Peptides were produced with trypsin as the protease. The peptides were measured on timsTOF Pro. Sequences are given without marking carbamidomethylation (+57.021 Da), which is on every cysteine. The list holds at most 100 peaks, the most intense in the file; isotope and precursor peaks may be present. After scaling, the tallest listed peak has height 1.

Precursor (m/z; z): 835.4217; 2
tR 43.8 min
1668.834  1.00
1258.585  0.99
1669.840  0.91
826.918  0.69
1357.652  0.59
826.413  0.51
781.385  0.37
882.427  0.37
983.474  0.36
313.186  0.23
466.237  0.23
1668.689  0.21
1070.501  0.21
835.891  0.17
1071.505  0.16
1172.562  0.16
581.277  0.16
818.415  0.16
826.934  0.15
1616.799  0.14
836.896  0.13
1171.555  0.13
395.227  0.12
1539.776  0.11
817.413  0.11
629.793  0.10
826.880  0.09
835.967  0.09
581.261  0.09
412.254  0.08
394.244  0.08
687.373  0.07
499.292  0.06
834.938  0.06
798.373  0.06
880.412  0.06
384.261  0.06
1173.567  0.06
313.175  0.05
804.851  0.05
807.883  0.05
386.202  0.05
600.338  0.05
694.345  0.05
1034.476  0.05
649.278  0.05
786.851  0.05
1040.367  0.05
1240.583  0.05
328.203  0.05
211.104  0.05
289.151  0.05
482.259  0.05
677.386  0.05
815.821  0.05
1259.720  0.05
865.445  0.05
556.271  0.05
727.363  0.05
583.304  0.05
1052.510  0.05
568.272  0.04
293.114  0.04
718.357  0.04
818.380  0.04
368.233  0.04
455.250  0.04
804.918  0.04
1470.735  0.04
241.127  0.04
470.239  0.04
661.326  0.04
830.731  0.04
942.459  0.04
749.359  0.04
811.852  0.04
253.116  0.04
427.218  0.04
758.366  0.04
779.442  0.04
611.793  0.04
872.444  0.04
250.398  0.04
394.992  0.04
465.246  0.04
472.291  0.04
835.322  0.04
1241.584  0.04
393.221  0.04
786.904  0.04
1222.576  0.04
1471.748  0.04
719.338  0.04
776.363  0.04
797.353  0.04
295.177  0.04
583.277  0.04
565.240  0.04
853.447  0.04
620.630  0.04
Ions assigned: 466.24 is y(3) +YQR | 581.26 is y(4) +D | 694.35 is y(5) +I | 781.39 is y(6) +S | 882.43 is y(7) +T | 983.47 is y(8) +T | 1070.50 is y(9) +S | 1171.56 is y(10) +T | 1258.59 is y(11) +S | 629.79 is y(11)++ | 1357.65 is y(12) +V | 1470.74 is y(13) +L | 313.19 is b(3) +QAL | 412.25 is b(4) +V | 499.29 is b(5) +S | 600.34 is b(6) +T | 687.37 is b(7) +S | 1052.51 is y(9)-H2O | 1240.58 is y(11)-H2O | 727.36 is y(13)-NH3++ | 295.18 is b(3)-H2O | 394.24 is b(4)-H2O | 395.23 is b(4)-NH3 | 482.26 is b(5)-NH3 | 583.30 is b(6)-NH3 | 872.44 is b(9)-NH3 | 384.26 is a(4) | 826.41 is parent-H2O++ | 826.92 is parent-NH3++ | 1669.84 is parent | 1071.51 is y(9) M+1 | 1172.56 is y(10) M+1 | 1173.57 is y(10) M+2 | 1241.58 is y(11)-H2O M+1 | 1471.75 is y(13) M+1
Peptide candidates:
1. QALVSTSTTSIDYQR (prob. 0.99)
Modified residues: none | Theoretical neutral mass: 1668.8319 Da | Precursor error: -1.8 ppm | Bonds covered: 11 of 14 | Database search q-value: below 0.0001 | From protein: Complement component C7 (c7b, A0A8D0AH51) | Residues: 311-325 | Precursor neutral mass: 1668.829 Da | Order taken from the database: Q1-A2, Y13-R15